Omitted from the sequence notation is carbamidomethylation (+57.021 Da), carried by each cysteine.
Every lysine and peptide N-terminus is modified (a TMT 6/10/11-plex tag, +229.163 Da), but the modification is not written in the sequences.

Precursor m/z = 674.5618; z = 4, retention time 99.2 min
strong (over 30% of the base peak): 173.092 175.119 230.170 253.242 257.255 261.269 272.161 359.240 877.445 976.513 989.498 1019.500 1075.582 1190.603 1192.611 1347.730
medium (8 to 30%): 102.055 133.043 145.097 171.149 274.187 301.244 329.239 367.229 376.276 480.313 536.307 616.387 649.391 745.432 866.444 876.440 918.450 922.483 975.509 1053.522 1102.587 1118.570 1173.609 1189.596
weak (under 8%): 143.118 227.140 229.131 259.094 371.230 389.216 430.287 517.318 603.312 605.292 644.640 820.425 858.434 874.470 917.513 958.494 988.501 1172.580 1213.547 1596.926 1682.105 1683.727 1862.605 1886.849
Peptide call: HLPESEMCTEEEQGCICK (probable, 90%)
Modified residues: only the fixed ones | Elemental formula: C104[13C]8H181N27[15N]2O39S4 | Theoretical neutral mass: 2694.2163 Da | Error: +0.7 ppm | Neutral mass: 2694.218 Da
Fragment annotation: immonium E 102.055; immonium C(cam) 133.043; intact tag 230.170; b1 367.229; y1 376.276; b2 480.313; y2 536.307; y3 649.391; y5 866.444; b6 922.483; b7 1053.522; b8 1213.547; b12-H2O 1683.727

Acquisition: Material from Mytilus galloprovincialis was analysed. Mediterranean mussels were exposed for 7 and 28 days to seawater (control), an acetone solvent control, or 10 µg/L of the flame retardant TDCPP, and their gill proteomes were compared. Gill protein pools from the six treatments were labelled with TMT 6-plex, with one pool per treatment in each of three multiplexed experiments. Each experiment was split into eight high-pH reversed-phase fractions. Sample conditions: run type: fraction series; material: gills; mixed conditions: control, solvent control (acetone) and TDCPP 10 µg/L at 7 and 28 days; extract: high pH reversed-phase peptide fraction; fraction: fraction 1. Proteins were cut into peptides with trypsin. Instrument | LTQ Orbitrap Elite.